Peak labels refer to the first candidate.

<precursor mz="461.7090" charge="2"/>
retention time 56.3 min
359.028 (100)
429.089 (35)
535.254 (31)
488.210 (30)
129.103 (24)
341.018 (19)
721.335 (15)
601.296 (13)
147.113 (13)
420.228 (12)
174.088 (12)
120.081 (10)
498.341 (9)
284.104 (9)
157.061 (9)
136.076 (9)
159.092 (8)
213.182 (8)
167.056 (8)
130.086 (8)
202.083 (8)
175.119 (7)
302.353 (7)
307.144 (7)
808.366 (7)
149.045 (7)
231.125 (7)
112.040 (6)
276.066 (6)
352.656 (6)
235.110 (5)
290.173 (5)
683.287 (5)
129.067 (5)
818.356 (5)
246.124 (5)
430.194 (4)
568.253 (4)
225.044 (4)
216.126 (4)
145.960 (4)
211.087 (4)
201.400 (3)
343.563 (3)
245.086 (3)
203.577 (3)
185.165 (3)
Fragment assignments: y1 (147.11) | y3 (420.23) | y4 (535.25) | y5 (721.34) | y6 (808.37) | b2 (202.08) | y1-H2O (129.10) | y1-NH3 (130.09) | y5-NH3^2 (352.66) | a2 (174.09) | imm. W (159.09)
Call: NSWDC(cam)LK - 99%
Mods: carbamidomethylation on C5
Precursor error: +2.2 ppm
Share of listed intensity explained: 28%
From protein: Mitochondrial pyrimidine nucleotide transporter RIM2 (RIM2, P38127)
Species: Saccharomyces cerevisiae
Neutral mass: 921.403 Da
Stretches of unproven order: C5-L6

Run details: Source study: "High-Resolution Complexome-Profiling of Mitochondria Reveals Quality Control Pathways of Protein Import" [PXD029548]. The sample was obtained from Saccharomyces cerevisiae. Enzyme used for proteolysis: trypsin. Spectrometer: Orbitrap Exploris 480.